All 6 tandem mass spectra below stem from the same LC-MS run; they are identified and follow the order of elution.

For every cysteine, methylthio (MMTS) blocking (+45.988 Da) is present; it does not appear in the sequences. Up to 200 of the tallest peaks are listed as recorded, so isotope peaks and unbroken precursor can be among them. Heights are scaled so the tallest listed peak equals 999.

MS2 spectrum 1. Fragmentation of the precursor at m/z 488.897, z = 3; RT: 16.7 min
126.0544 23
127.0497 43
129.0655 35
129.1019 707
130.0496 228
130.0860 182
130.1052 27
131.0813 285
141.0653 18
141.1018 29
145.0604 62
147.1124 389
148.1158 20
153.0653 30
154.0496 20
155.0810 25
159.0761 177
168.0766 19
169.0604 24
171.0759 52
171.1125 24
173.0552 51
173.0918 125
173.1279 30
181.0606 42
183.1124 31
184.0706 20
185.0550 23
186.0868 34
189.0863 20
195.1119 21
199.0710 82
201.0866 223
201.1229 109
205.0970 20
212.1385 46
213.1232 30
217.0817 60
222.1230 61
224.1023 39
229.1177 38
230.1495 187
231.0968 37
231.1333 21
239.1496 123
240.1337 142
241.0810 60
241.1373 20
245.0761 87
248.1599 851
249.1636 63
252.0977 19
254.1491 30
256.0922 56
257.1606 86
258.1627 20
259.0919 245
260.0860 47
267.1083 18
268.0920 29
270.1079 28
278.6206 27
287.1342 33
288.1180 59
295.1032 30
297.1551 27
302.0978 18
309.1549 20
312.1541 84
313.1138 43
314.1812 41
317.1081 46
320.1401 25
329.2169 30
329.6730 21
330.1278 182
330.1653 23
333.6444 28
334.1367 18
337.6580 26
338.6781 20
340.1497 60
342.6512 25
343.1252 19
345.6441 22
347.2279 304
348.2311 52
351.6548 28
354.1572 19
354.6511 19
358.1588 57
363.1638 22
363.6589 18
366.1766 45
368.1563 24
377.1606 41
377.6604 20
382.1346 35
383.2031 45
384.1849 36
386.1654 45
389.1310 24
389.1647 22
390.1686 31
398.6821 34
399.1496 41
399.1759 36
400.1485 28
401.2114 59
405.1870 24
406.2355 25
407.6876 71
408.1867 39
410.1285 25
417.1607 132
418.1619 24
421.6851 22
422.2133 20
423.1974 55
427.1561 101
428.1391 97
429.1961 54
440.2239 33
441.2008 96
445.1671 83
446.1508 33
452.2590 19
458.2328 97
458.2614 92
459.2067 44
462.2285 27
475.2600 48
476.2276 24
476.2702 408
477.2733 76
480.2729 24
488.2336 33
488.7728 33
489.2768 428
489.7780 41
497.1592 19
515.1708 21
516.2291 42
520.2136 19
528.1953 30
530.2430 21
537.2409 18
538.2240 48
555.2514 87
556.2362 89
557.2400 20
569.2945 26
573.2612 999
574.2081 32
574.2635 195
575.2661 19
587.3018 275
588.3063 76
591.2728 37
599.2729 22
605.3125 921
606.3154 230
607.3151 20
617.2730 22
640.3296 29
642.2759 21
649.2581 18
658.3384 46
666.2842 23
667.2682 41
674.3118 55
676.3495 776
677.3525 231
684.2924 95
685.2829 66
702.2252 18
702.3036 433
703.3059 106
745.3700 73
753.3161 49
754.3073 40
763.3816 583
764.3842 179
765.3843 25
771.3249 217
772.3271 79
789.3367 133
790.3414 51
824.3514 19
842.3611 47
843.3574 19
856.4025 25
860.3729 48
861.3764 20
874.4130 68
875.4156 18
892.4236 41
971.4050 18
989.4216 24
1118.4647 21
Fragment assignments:
127.0497	internal GS-H2O
129.1019	y1-H2O
130.0860	y1-NH3
130.1052	y1-H2O iso1
131.0813	internal SA-CO
141.0653	internal SA-H2O
145.0604	internal GS
147.1124	y1
148.1158	y1 iso1
159.0761	internal SA
173.0552	internal GD
173.0918	internal AE-CO
173.1279	internal VT-CO
183.1124	internal VT-H2O
186.0868	internal QG
189.0863	internal ES-CO
199.0710	internal ES-H2O
201.0866	internal AE
201.1229	internal VT
217.0817	internal ES
229.1177	internal EV
230.1495	y2-H2O
231.0968	internal EE-CO
231.1333	y2-NH3
239.1496	b2-H2O
240.1337	b2-NH3
241.0810	internal EE-H2O
241.1373	b2-NH3 iso1
245.0761	internal DE
248.1599	y2
249.1636	y2 iso1
257.1606	b2
258.1627	b2 iso1
259.0919	internal EE
260.0860	internal SGD
270.1079	internal ESA-H2O
278.6206	b6-NH3^2+
287.1342	b6^2+
288.1180	internal ESA
297.1551	b3-NH3
302.0978	internal GDE
314.1812	b3
317.1081	internal GSGD
329.2169	y3-H2O
329.6730	y6-H2O^2+
330.1278	internal AEE
330.1653	y6-NH3^2+
338.6781	y6^2+
340.1497	internal EEV-H2O
342.6512	b7-H2O^2+
347.2279	y3
348.2311	y3 iso1
351.6548	b7^2+
358.1588	internal EEV
383.2031	b4-H2O
384.1849	b4-NH3
386.1654	b8-H2O^2+
389.1310	internal SGDE
401.2114	b4
417.1607	internal ESAE
418.1619	internal ESAE iso1
421.6851	b9-H2O^2+
429.1961	internal AEEV
440.2239	b5-H2O
458.2328	b5
458.2614	y4-H2O
459.2067	internal EEVT
476.2702	y4
477.2733	y4 iso1
555.2514	b6-H2O
556.2362	b6-NH3
557.2400	b6-NH3 iso1
573.2612	b6
574.2635	b6 iso1
575.2661	b6 iso2
587.3018	y5-H2O
588.3063	y5-H2O iso1
605.3125	y5
606.3154	y5 iso1
607.3151	y5 iso2
658.3384	y6-H2O
674.3118	a7
676.3495	y6
677.3525	y6 iso1
684.2924	b7-H2O
685.2829	b7-NH3
702.3036	b7
703.3059	b7 iso1
745.3700	y7-H2O
763.3816	y7
764.3842	y7 iso1
765.3843	y7 iso2
771.3249	b8-H2O
772.3271	b8-H2O iso1
789.3367	b8
790.3414	b8 iso1
842.3611	b9-H2O
843.3574	b9-H2O iso1
860.3729	b9
861.3764	b9 iso1
874.4130	y8-H2O
875.4156	y8-H2O iso1
892.4236	y8
971.4050	b10-H2O
989.4216	b10
1118.4647	b11
Peptide candidates:
- KQGSGDESAEEVTK [firm]

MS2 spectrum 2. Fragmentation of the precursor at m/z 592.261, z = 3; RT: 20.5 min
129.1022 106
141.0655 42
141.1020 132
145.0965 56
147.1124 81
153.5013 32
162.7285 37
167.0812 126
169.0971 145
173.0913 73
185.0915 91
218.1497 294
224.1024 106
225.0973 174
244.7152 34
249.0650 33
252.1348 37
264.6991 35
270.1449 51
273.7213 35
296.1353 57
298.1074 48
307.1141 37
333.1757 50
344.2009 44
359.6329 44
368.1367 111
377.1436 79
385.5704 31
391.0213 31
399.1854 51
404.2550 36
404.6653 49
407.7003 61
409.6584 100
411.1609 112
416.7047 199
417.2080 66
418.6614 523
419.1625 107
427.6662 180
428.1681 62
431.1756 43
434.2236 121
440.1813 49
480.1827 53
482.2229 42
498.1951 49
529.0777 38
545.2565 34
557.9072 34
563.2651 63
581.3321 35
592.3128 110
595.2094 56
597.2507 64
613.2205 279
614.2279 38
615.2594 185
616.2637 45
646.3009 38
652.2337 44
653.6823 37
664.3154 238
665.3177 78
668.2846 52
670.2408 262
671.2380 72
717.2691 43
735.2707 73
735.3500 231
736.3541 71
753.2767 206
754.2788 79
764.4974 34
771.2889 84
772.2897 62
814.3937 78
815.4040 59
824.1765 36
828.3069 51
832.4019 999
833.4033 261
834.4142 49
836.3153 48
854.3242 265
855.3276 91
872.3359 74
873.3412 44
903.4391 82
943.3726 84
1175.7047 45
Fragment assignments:
129.1022	y1-H2O
141.1020	internal AP-CO
145.0965	internal TA-CO
147.1124	y1
169.0971	internal AP
173.0913	internal TA
218.1497	y2
225.0973	b2
252.1348	internal TAP-H2O
270.1449	internal TAP
296.1353	b3
298.1074	b6-H2O^2+
307.1141	b6^2+
333.1757	y3
377.1436	b8-H2O^2+
399.1854	internal PATE
407.7003	y8-H2O^2+
411.1609	b4
416.7047	y8^2+
417.2080	y8^2+ iso1
427.6662	b9-H2O^2+
428.1681	b9-H2O^2+ iso1
434.2236	y4
480.1827	b5-H2O
498.1951	b5
545.2565	y5-H2O
563.2651	y5
595.2094	b6-H2O
613.2205	b6
614.2279	b6 iso1
615.2594	internal PATETD
616.2637	internal PATETD iso1
646.3009	y6-H2O
652.2337	b7-H2O
664.3154	y6
665.3177	y6 iso1
670.2408	b7
671.2380	b7 iso1
735.3500	y7
736.3541	y7 iso1
753.2767	b8-H2O
754.2788	b8-H2O iso1
771.2889	b8
772.2897	b8 iso1
814.3937	y8-H2O
815.4040	y8-H2O iso1
832.4019	y8
833.4033	y8 iso1
834.4142	y8 iso2
854.3242	b9-H2O
855.3276	b9-H2O iso1
872.3359	b9
873.3412	b9 iso1
903.4391	y9
943.3726	b10
Peptide candidates:
- HSADSDGTTAPATETDAK [firm]

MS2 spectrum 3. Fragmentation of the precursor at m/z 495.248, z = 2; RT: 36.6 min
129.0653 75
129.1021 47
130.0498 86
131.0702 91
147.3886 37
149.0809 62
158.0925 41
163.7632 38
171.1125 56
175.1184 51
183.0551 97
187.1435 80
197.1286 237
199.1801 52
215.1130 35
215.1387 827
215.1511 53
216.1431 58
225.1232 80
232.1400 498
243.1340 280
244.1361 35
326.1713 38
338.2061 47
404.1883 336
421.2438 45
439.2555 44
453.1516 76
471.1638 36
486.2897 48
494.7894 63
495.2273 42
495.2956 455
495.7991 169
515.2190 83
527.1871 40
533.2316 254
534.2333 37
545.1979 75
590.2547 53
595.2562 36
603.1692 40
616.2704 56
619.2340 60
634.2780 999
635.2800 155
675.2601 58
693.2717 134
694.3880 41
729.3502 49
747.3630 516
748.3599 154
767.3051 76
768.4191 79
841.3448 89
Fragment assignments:
158.0925	y1-NH3
175.1184	y1
215.1130	y2-NH3
215.1387	a2
216.1431	a2 iso1
225.1232	b2-H2O
232.1400	y2
243.1340	b2
244.1361	b2 iso1
338.2061	b3-H2O
404.1883	y4
439.2555	b4-H2O
515.2190	y5-H2O
533.2316	y5
534.2333	y5 iso1
616.2704	y6-H2O
634.2780	y6
635.2800	y6 iso1
729.3502	y7-H2O
747.3630	y7
748.3599	y7 iso1
Peptide candidates:
- EIITEGDGR [firm]

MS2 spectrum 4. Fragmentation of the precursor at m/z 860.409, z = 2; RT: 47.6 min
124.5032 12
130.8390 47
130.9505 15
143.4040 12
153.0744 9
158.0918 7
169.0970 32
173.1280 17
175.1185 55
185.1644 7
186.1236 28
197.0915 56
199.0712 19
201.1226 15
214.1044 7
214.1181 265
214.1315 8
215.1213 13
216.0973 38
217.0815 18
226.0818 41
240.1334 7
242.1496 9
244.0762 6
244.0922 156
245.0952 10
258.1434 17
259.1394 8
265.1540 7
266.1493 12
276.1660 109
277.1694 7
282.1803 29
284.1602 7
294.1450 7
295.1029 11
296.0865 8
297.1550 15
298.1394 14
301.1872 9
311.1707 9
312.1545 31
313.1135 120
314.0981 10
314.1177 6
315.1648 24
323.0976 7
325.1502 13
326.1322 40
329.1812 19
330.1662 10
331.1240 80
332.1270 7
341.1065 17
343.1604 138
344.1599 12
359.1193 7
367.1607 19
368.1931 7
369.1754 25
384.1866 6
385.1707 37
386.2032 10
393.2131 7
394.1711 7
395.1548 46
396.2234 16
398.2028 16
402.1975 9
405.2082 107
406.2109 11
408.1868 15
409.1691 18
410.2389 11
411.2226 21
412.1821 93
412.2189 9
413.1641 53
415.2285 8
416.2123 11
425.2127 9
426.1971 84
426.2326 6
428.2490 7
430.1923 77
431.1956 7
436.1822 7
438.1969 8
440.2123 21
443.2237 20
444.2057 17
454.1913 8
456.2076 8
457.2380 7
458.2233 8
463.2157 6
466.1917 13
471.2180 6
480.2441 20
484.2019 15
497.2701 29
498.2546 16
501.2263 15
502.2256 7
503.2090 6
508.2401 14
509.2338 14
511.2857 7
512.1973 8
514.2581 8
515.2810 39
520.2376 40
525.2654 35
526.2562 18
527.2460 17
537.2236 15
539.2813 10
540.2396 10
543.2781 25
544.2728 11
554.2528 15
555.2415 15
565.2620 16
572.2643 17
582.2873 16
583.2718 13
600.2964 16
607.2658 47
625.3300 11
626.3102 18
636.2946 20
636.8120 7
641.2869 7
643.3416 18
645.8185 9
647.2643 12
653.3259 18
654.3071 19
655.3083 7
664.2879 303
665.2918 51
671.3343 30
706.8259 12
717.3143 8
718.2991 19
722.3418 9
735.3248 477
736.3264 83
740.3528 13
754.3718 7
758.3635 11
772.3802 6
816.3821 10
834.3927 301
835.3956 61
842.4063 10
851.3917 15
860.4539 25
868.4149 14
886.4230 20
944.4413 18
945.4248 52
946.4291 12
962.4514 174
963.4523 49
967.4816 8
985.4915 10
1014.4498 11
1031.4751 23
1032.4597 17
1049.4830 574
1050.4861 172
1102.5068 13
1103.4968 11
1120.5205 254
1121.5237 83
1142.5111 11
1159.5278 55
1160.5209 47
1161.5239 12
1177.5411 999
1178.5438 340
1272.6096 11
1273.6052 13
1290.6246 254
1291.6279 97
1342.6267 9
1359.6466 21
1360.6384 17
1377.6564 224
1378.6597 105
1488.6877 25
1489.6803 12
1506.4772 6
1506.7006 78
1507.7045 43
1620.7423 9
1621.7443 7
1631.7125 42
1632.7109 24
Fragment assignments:
158.0918	y1-NH3
173.1280	internal SL-CO
175.1185	y1
186.1236	a2
197.0915	b2-NH3
199.0712	internal ES-H2O
201.1226	internal SL
214.1181	b2
215.1213	b2 iso1
216.0973	internal SQ
217.0815	internal ES
226.0818	internal NE-H2O
240.1334	internal SLG-H2O
242.1496	internal LGA
244.0922	internal NE
245.0952	internal NE iso1
258.1434	internal SLG
259.1394	y2-NH3
276.1660	y2
277.1694	y2 iso1
312.1545	internal ESL-H2O
313.1135	internal NES-H2O
314.1177	internal NES-H2O iso1
315.1648	a3
325.1502	b3-H2O
326.1322	b3-NH3
329.1812	internal SLGA
330.1662	internal ESL
331.1240	internal NES
332.1270	internal NES iso1
343.1604	b3
386.2032	internal ASQV
402.1975	a4
405.2082	y3
406.2109	y3 iso1
412.1821	b4-H2O
413.1641	b4-NH3
430.1923	b4
431.1956	b4 iso1
444.2057	internal NESL
502.2256	y4-H2O
503.2090	y4-NH3
515.2810	a5
520.2376	y4
525.2654	b5-H2O
543.2781	b5
582.2873	b6-H2O
583.2718	b6-NH3
600.2964	b6
607.2658	y5
636.8120	y13-H2O^2+
643.3416	a7
645.8185	y13^2+
647.2643	y6-NH3
653.3259	b7-H2O
654.3071	b7-NH3
655.3083	b7-NH3 iso1
664.2879	y6
665.2918	y6 iso1
671.3343	b7
717.3143	y7-H2O
718.2991	y7-NH3
735.3248	y7
736.3264	y7 iso1
740.3528	b8-H2O
758.3635	b8
816.3821	y8-H2O
834.3927	y8
835.3956	y8 iso1
868.4149	b9-H2O
886.4230	b9
944.4413	y9-H2O
945.4248	y9-NH3
946.4291	y9-NH3 iso1
962.4514	y9
963.4523	y9 iso1
967.4816	b10-H2O
985.4915	b10
1031.4751	y10-H2O
1032.4597	y10-NH3
1049.4830	y10
1050.4861	y10 iso1
1102.5068	y11-H2O
1103.4968	y11-NH3
1120.5205	y11
1121.5237	y11 iso1
1159.5278	y12-H2O
1177.5411	y12
1178.5438	y12 iso1
1272.6096	y13-H2O
1273.6052	y13-NH3
1290.6246	y13
1291.6279	y13 iso1
1359.6466	y14-H2O
1360.6384	y14-H2O iso1
1377.6564	y14
1378.6597	y14 iso1
1488.6877	y15-H2O
1489.6803	y15-H2O iso1
1506.7006	y15
1507.7045	y15 iso1
1620.7423	y16
1621.7443	y16 iso1
Peptide candidates:
- VNESLGASQVAGSDETR [firm]

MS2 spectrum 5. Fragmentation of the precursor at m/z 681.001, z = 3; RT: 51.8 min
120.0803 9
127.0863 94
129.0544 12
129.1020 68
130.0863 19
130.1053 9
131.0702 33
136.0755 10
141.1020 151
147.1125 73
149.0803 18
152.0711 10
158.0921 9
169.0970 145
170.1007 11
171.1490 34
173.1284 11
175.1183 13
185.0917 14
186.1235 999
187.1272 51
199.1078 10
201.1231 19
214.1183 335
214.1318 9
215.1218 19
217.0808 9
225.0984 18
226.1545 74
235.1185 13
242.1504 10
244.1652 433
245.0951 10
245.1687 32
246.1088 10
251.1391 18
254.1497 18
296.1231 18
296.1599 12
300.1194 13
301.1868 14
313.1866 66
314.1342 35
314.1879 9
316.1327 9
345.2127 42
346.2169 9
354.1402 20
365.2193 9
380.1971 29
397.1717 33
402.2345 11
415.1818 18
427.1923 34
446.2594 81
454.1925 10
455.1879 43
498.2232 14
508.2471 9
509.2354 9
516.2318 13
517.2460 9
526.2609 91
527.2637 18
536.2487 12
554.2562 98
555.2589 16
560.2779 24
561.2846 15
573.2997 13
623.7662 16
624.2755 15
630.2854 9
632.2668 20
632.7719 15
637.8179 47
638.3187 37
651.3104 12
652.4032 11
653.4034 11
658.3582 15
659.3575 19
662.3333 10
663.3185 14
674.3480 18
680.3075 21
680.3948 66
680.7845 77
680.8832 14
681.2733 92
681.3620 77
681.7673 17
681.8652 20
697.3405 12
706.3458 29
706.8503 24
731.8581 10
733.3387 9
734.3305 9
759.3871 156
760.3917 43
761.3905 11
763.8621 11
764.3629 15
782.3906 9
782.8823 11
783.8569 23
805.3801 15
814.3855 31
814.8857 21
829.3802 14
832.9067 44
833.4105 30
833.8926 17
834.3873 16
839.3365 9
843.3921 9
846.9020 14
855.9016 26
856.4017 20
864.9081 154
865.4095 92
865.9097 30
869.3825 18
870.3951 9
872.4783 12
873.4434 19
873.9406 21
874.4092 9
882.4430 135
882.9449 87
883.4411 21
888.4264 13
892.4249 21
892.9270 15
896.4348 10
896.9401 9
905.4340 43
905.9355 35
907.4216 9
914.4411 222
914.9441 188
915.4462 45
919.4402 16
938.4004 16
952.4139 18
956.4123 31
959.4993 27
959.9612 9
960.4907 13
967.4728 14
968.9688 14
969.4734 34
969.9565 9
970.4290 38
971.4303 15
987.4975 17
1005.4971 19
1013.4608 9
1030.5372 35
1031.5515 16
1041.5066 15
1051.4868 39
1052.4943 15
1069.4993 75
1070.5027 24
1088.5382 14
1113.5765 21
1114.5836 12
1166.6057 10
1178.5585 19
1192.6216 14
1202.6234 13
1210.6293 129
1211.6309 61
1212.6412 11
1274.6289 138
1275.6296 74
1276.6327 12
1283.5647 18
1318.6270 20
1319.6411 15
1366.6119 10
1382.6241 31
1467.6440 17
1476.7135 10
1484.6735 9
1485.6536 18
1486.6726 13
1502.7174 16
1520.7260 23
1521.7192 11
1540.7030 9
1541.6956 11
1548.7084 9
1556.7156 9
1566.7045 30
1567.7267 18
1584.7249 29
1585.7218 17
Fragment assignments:
129.1020	y1-H2O
130.0863	y1-NH3
130.1053	y1-H2O iso1
147.1125	y1
173.1284	internal VT-CO
186.1235	a2
187.1272	a2 iso1
199.1078	internal PT
201.1231	internal VT
214.1183	b2
215.1218	b2 iso1
217.0808	internal TD
226.1545	y2-H2O
235.1185	internal HP
244.1652	y2
245.0951	internal PM[+15.9949]
245.1687	y2 iso1
296.1231	internal PTD-H2O
296.1599	b3-NH3
313.1866	b3
314.1342	internal PTD
314.1879	b3 iso1
316.1327	internal PM[+15.9949]A
345.2127	y3
346.2169	y3 iso1
354.1402	internal TDH
380.1971	y7^2+
415.1818	internal PTDT
446.2594	y4
455.1879	internal TTDH
516.2318	internal PTDTT
637.8179	y12^2+
638.3187	y12^2+ iso1
662.3333	y6
674.3480	y13-CH4SO^2+
697.3405	y13-H2O^2+
706.3458	y13^2+
706.8503	y13^2+ iso1
731.8581	b14-H2O^2+
759.3871	y7
760.3917	y7 iso1
761.3905	y7 iso2
763.8621	y14^2+
764.3629	y14^2+ iso1
782.3906	y15-CH4SO^2+
805.3801	y15-H2O^2+
814.3855	y15^2+
814.8857	y15^2+ iso1
832.9067	y16-CH4SO^2+
833.4105	y16-CH4SO^2+ iso1
855.9016	y16-H2O^2+
856.4017	y16-H2O^2+ iso1
864.9081	y16^2+
865.4095	y16^2+ iso1
865.9097	y16^2+ iso2
872.4783	y8
882.4430	y17-CH4SO^2+
882.9449	y17-CH4SO^2+ iso1
883.4411	y17-CH4SO^2+ iso2
905.4340	y17-H2O^2+
905.9355	y17-H2O^2+ iso1
914.4411	y17^2+
914.9441	y17^2+ iso1
915.4462	y17^2+ iso2
959.4993	y9
1030.5372	y10
1113.5765	y11-CH4SO
1114.5836	y11-CH4SO iso1
1210.6293	y12-CH4SO
1211.6309	y12-CH4SO iso1
1212.6412	y12-CH4SO iso2
1274.6289	y12
1275.6296	y12 iso1
1276.6327	y12 iso2
Peptide candidates:
- NVVTTDHPM[+15.9949]ASLPTDTTPK [firm]

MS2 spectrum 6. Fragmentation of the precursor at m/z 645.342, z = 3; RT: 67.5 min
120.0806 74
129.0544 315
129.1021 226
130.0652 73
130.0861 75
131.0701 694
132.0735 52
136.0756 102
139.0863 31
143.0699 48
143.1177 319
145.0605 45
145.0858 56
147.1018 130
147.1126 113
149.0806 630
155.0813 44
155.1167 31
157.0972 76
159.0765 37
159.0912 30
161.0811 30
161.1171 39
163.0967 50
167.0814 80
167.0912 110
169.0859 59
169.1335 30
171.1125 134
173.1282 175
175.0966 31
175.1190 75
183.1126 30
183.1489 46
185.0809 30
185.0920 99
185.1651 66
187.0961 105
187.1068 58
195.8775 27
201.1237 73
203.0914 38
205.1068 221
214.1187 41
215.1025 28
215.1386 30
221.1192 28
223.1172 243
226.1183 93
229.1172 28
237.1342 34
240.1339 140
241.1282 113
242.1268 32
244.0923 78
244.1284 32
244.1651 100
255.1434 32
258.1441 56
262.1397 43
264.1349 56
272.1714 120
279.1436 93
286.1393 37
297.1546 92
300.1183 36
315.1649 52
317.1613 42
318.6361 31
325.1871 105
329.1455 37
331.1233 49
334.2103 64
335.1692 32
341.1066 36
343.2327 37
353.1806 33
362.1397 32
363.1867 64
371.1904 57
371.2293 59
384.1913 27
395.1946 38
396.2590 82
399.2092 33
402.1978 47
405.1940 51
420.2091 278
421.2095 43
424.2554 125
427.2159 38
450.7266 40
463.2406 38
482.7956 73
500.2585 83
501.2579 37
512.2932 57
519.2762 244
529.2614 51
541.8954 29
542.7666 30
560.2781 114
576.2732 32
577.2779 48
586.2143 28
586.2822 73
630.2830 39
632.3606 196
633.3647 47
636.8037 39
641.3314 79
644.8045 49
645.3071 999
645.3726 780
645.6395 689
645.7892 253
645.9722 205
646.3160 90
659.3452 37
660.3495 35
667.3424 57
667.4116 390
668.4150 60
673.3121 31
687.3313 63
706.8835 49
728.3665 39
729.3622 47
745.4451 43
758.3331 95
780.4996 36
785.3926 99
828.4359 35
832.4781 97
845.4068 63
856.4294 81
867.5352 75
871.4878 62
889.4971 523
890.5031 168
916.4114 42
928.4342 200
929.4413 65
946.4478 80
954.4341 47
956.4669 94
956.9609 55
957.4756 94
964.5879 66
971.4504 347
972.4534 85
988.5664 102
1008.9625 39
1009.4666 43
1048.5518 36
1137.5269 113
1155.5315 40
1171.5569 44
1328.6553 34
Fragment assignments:
129.1021	y1-H2O
130.0861	y1-NH3
143.1177	a2
147.1126	y1
171.1125	b2
244.1284	y2-H2O
258.1441	a3
262.1397	y2
286.1393	b3
315.1649	internal GTVG
363.1867	y3
371.2293	internal GSLL
402.1978	y4-H2O
420.2091	y4
421.2095	y4 iso1
519.2762	y5
529.2614	b5
542.7666	b12-H2O^2+
586.2822	b6
632.3606	y6
633.3647	y6 iso1
687.3313	b7
745.4451	y7
832.4781	y8
845.4068	b9
871.4878	y9-H2O
889.4971	y9
890.5031	y9 iso1
928.4342	b10-H2O
929.4413	b10-H2O iso1
946.4478	b10
988.5664	y10
1171.5569	b13-H2O
Peptide candidates:
- AVDKDGTTGTVGSLLVGTDK [firm]

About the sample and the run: In terms of species, the sample is from Marchantia polymorpha. Protease: trypsin. MS2 spectra: HCD, acquired on Orbitrap Exploris 480.